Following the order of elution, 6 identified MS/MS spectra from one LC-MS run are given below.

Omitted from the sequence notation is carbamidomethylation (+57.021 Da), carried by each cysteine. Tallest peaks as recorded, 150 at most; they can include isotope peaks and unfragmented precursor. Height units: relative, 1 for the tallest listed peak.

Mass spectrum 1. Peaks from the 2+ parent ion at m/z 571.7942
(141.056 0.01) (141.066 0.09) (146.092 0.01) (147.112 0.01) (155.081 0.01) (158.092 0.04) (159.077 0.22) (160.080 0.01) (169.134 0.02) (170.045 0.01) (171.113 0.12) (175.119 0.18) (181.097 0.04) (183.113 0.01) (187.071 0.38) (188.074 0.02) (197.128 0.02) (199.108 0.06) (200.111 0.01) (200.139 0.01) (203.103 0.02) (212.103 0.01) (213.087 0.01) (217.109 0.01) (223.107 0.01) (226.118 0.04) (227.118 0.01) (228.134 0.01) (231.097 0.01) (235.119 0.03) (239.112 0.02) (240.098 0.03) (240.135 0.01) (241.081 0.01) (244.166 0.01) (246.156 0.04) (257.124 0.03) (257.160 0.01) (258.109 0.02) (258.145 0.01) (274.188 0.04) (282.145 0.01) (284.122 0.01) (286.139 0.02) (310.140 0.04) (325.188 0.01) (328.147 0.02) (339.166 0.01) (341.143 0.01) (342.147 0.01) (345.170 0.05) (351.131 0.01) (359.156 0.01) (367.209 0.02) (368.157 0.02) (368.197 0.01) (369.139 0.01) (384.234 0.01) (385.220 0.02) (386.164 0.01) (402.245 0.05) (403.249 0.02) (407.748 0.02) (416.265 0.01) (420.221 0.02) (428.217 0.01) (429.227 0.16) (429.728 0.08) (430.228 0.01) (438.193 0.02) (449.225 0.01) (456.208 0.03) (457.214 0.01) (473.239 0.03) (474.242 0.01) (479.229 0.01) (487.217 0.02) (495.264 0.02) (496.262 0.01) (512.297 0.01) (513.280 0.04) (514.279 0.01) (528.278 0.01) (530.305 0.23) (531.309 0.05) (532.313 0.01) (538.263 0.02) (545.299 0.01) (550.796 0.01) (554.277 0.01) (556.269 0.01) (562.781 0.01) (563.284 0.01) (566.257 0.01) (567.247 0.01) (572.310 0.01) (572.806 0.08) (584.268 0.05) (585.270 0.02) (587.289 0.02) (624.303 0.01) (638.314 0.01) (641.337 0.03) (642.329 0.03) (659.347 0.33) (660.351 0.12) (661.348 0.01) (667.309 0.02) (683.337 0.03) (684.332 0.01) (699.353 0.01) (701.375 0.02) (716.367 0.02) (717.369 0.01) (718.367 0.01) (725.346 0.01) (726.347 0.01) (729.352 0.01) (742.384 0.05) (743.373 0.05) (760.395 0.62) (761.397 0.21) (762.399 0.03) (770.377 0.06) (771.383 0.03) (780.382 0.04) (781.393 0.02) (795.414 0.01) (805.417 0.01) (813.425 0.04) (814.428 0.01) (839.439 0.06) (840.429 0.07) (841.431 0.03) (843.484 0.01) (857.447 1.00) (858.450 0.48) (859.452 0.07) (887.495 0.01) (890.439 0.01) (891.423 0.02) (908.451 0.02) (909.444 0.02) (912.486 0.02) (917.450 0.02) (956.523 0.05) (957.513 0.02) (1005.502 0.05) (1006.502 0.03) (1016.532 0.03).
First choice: GEVPTEQQVR
How sure: 99%
Formula: C47H79N15O18 | Theoretical neutral mass: 1141.5728 Da
Explained peaks: y1 (175.119), y2 (274.188), y3 (402.245), y4 (530.305), y5 (659.347), y6 (760.395), y7 (857.447), y7^2 (429.227), y8 (956.523), b2 (187.071), b3 (286.139), y1-17 (158.092), y2-17 (257.160), y3-18 (384.234), y3-17 (385.220), y4-18 (512.297), y4-17 (513.280), y5-18 (641.337), y6-18 (742.384), y6-17 (743.373), y7-18 (839.439), y7-17 (840.429), y7-18^2 (420.221), a2 (159.077), a3 (258.145), precursor-17^2 (563.284), internal VP-28 (169.134), internal PT-28 (171.113), internal PT-18 (181.097), internal VP (197.128), internal PT (199.108), internal QV-28 (200.139), internal TE-28 (203.103), internal TE-18 (213.087), internal QV (228.134), internal TE (231.097), internal EQ-18 (240.098), internal QQ (257.124), internal EQ (258.109), internal TEQ-18 (341.143), internal TEQ (359.156), internal EQQ-18 (368.157), internal EQQ (386.164), internal PTEQ (456.208), internal TEQQ (487.217), internal PTEQQ (584.268), internal PTEQQV (683.337), a2+i (160.080), b2+i (188.074), internal PT+i (200.111), y3+i (403.249), y7^2+i (429.728), y7^2+2i (430.228), internal PTEQ+i (457.214), y4-17+i (514.279), y4+i (531.309), y4+2i (532.313), internal PTEQQ+i (585.270), y5+i (660.351), y5+2i (661.348), y6+i (761.397), y6+2i (762.399), y7-17+i (841.431), y7+i (858.450), y7+2i (859.452)

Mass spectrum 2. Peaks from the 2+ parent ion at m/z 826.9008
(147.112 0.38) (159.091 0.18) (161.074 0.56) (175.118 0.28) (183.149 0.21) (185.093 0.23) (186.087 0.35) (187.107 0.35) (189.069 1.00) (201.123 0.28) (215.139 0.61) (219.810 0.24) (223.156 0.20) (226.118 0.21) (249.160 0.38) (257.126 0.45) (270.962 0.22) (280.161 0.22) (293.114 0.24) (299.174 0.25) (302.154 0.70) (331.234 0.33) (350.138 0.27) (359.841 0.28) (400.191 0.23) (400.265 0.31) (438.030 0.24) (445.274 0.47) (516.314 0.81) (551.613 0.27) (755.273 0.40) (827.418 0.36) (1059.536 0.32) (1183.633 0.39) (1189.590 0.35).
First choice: GMLYENSNDIANAIK
How sure: 99%
Formula: C70H113N19O25S | Theoretical neutral mass: 1651.7876 Da
Explained peaks: y1 (147.112), y3 (331.234), y4 (445.274), y5 (516.314), y10 (1059.536), b2 (189.069), b3 (302.154), a2 (161.074), internal ANA (257.126)

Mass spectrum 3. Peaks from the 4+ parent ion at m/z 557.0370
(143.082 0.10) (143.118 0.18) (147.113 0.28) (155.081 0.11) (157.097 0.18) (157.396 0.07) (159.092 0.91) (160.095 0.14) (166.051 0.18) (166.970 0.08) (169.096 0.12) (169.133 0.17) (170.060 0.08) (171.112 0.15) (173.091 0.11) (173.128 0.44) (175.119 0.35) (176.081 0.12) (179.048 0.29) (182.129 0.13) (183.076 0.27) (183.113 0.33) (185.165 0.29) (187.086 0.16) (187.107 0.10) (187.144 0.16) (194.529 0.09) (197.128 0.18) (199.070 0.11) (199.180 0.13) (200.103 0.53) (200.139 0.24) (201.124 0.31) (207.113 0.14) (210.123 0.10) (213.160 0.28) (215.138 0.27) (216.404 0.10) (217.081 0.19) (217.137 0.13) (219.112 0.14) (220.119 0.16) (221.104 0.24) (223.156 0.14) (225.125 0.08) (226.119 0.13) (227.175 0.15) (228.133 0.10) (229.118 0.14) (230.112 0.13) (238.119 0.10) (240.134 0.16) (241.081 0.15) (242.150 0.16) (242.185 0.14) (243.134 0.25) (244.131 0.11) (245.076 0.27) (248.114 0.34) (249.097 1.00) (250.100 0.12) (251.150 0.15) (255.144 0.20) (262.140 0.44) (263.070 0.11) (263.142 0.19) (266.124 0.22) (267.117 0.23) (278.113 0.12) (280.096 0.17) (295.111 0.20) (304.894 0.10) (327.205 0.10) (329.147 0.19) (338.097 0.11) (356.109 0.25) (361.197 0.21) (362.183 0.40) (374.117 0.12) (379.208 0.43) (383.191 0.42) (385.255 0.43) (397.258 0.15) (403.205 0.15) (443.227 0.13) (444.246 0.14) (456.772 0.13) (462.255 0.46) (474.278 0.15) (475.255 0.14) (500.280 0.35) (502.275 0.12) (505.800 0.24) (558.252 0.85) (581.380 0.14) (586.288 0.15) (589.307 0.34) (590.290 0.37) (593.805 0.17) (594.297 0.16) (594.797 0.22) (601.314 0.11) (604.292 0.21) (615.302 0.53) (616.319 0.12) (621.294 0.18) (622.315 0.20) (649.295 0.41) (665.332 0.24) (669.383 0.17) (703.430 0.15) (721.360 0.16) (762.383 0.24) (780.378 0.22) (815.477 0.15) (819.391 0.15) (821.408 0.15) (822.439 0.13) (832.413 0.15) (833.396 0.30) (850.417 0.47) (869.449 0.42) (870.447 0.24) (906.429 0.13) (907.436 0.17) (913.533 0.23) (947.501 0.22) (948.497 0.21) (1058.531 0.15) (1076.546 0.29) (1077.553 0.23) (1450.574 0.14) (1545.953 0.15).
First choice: QHILDWGVAQEDELKSIDK with an M+1 precursor
How sure: 99%
Formula: C98H154N26O33 | Theoretical neutral mass: 2223.1172 Da
Explained peaks: y1 (147.113), y2 (262.140), y4 (462.255), y6 (703.430), y8 (947.501), y9 (1076.546), b2 (266.124), b3 (379.208), b7 (850.417), y2-18 (244.131), y4-18 (444.246), y9-18 (1058.531), y10-18^2 (593.805), y10-17^2 (594.297), b2-18 (248.114), b2-17 (249.097), b3-18 (361.197), b3-17 (362.183), b4-18 (474.278), b5-18 (589.307), b5-17 (590.290), b7-18 (832.413), b7-17 (833.396), internal GVA (228.133), internal AQE (329.147), internal EDE-18 (356.109), internal EDE (374.117), immonium W (159.092), immonium W+i (160.095), b2-17+i (250.100), y2+i (263.142), y10-17^2+i (594.797), y8+i (948.497), y9+i (1077.553)

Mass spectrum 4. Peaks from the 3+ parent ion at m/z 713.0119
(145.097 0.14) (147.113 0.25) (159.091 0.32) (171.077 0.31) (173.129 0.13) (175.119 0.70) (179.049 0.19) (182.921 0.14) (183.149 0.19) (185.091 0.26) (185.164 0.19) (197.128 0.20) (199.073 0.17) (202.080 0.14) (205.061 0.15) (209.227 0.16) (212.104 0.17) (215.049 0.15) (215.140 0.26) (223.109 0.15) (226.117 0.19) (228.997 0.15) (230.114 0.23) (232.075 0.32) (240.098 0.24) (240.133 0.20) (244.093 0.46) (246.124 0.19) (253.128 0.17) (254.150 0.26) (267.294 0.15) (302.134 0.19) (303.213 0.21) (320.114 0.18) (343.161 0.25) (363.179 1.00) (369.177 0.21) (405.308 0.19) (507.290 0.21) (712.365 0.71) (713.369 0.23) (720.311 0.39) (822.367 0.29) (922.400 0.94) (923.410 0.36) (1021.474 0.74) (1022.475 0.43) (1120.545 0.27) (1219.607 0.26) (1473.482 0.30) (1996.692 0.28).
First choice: STESGIVDQVVVTTNQDGMR with an M+1 precursor
How sure: 90%
Formula: C86H146N26O35S | Theoretical neutral mass: 2135.0165 Da
Explained peaks: y1 (175.119), y3 (363.179), y6 (720.311), y8 (922.400), y9 (1021.474), y10 (1120.545), y11 (1219.607), b2-18 (171.077), internal VDQ (343.161), y8+i (923.410), y9+i (1022.475)

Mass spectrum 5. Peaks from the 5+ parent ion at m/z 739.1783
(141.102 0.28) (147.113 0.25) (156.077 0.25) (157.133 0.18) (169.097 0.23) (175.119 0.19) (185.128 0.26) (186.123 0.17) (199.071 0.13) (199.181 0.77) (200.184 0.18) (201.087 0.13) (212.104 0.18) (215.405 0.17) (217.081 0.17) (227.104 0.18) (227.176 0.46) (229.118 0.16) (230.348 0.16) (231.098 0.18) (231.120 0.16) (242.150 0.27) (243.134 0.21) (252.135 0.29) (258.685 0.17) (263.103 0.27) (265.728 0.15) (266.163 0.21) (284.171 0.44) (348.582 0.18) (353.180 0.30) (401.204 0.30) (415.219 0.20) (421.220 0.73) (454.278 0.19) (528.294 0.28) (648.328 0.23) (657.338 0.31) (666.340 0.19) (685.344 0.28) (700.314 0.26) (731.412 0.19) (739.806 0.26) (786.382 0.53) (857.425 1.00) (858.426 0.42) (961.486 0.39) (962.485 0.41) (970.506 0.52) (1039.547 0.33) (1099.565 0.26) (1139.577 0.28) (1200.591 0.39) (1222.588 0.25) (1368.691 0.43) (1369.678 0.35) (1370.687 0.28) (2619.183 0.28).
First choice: LLQQLDDENIPVKHNVFDTTPATELAEELMHK with an M+3 precursor
How sure: 85%
Formula: C162H258N42O54S | Theoretical neutral mass: 3687.8454 Da
Explained peaks: y1 (147.113), y2 (284.171), y3 (415.219), y4 (528.294), y5 (657.338), y6 (786.382), y7 (857.425), y8 (970.506), y9 (1099.565), y10 (1200.591), y12 (1368.691), b2 (227.176), y2-18 (266.163), a2 (199.181), a2+i (200.184), y7+i (858.426)

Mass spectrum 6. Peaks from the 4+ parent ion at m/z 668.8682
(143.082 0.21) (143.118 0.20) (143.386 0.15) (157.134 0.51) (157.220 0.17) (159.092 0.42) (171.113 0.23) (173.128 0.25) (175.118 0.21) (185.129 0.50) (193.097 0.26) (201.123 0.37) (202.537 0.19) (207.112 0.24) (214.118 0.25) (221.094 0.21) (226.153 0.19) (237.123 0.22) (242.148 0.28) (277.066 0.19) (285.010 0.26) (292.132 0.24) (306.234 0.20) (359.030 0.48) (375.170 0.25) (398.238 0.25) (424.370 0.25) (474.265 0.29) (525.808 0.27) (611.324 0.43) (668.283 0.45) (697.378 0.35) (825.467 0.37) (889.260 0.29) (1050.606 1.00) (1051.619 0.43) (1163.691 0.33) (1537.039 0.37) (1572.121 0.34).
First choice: ALAAAVLGYATYIDDLPKLTHAVER with an M+1 precursor
How sure: 90%
Formula: C122H195N31O36 | Theoretical neutral mass: 2670.4381 Da
Explained peaks: y1 (175.118), y4 (474.265), y5 (611.324), y7 (825.467), y9 (1050.606), y9^2 (525.808), y10 (1163.691), y12^2 (697.378), b2 (185.129), b5 (398.238), a2 (157.134), internal AA (143.082), internal AV-28 (143.118), internal AV (171.113), internal GY-28 (193.097), internal AAA (214.118), internal GY (221.094), internal PK (226.153), internal AAV (242.148), internal GYA (292.132), y9+i (1051.619)

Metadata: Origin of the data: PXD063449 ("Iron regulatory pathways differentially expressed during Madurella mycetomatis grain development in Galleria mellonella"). This sample is of Madurella mycetomatis origin. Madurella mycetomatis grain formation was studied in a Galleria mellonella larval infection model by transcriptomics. Conditions of this sample: strain: MM55; material: mycelia; treatment: iron limitation; time: 7 days; medium: iron-deplete yeast nitrogen base with glucose and glutamine, pH 6.5; extract: SDS lysate, FASP tryptic digest. Digestion of the proteins employed trypsin. Spectra were recorded on Q Exactive using HCD fragmentation.